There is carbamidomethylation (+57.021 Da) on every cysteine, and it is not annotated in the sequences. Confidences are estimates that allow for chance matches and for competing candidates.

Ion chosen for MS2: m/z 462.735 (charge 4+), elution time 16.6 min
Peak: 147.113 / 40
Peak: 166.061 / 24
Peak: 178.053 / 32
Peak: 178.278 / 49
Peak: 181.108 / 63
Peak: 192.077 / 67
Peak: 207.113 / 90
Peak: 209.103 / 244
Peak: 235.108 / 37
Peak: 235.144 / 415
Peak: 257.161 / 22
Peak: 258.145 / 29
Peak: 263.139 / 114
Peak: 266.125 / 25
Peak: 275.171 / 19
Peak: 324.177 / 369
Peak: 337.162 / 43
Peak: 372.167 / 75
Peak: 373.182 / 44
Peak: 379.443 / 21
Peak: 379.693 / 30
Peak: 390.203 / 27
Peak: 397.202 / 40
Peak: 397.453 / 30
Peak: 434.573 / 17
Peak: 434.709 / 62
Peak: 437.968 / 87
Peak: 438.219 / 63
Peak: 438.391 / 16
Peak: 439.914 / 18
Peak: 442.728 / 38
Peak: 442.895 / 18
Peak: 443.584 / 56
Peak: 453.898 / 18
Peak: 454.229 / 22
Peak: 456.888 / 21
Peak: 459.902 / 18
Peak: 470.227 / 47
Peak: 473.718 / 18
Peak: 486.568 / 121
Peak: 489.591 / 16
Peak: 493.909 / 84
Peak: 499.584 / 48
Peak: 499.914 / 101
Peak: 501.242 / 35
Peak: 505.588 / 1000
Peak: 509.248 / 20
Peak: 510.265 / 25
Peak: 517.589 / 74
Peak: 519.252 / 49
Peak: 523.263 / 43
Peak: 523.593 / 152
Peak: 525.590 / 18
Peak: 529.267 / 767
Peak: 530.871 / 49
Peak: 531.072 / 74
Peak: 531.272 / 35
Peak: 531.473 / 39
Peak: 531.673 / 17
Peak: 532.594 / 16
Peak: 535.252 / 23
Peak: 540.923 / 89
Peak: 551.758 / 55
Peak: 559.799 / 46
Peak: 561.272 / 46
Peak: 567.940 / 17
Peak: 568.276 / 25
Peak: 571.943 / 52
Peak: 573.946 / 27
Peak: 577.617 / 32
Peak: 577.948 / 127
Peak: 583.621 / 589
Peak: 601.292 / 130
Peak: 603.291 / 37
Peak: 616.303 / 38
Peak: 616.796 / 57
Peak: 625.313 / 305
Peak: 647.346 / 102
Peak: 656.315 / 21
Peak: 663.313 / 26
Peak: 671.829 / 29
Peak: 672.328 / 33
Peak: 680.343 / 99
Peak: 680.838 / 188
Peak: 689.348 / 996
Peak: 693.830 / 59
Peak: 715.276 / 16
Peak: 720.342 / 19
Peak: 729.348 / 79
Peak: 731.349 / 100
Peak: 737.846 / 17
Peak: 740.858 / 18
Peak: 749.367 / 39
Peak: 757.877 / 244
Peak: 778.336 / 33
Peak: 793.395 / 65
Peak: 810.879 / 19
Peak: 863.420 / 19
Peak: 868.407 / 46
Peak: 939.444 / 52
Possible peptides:
#1 VYAHQMVRTDSREQK: very strong
Mods: none
Calculated mass: 1846.9108 Da
Intensity explained: 68%
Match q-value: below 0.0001
Species: Homo sapiens
Neutral mass: 1846.911 Da
Fragment matches: 505.588 y12+++ | 689.348 y11++ | 529.267 y13+++ | 583.621 y14+++ | 235.144 a2+ | 324.177 y5++ | 209.103 internal-AH | 757.877 y12++ | 680.838 y11-NH3++ | 601.292 b10++ | 263.139 b2+ | 647.346 y5+ | 680.343 y11-H2O++ | 207.113 internal-YA-CO | 437.968 y14++++ | 372.167 internal-YAH | 793.395 y13++ | 181.108 internal-AH-CO | 438.219 y14++++ 13C | 559.799 y9++ | 373.182 internal-RTD | 337.162 internal-AHQ | 397.202 y13++++ | 147.113 y1+ | 749.367 y12-NH3++ | 235.108 internal-YA | 501.242 internal-SREQ | 397.453 y13++++ 13C | 379.693 y12++++ 13C | 258.145 y2-NH3+ | 266.125 internal-HQ | 568.276 b14+++ 13C | 510.265 y8++ | 257.161 y2-H2O+ | 379.443 y12++++ | 863.420 y7+ | 275.171 y2+ | 459.902 y11+++ | 567.940 b14+++

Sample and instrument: Organisms in this study: Homo sapiens and Mus musculus. The digestion used trypsin. Mass spectrometer: Orbitrap Fusion Lumos. Fragmentation method: HCD.